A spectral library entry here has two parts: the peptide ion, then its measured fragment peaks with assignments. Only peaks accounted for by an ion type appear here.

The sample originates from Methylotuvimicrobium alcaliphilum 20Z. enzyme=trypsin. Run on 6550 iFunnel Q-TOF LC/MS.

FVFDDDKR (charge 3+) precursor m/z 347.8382
72.081; 33% imm(V),
120.081; 92% imm(F),
209.622; 8% y3^2+,
219.146; 60% a2,
247.144; 11% b2,
303.212; 8% y2,
378.128; 12% int. FDD,
398.186; 100% y6^2+,
418.244; 9% y3,
447.718; 34% y7^2+,
533.266; 8% y4,
648.290; 15% y5,
795.359; 7% y6
Estimated probability: 0.99